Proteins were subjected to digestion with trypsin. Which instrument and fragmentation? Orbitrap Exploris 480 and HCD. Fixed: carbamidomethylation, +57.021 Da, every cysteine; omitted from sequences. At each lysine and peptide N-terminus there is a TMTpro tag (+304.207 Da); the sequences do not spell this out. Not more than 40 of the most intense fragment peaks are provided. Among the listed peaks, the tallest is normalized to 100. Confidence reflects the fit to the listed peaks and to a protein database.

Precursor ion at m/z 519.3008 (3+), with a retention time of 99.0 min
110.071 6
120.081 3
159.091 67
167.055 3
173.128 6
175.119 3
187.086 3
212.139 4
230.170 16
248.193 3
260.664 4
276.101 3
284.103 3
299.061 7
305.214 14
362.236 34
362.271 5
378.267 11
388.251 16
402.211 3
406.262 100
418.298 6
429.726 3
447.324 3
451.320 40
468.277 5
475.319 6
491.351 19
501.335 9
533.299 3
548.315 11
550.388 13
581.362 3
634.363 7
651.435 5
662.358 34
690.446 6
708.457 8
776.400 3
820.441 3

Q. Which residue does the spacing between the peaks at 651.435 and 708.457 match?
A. The separation is 57.022, consistent with glycine (G) at residue mass 57.021.

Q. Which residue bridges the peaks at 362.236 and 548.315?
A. The observed gap, 186.079, agrees with the residue mass of tryptophan (W), 186.079.

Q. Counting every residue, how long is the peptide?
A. The peptide is 8 residues long.

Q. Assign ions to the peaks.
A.
y1: 451.320
y2: 550.388
y3: 651.435
y4: 708.457
b1: 362.236
b2: 548.315
b3: 662.358
y4-H2O: 690.446
a3: 634.363
imm. W: 159.091
intact tag: 305.214

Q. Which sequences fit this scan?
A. GWNWGTVK
Posterior probability: 99%

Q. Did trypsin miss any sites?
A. None were missed.

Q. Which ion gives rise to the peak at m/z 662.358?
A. The m/z 662.358 peak is b3, meaning the first 3 residues (GWN), charge 1+.

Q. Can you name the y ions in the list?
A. y1, y2, y3 and y4.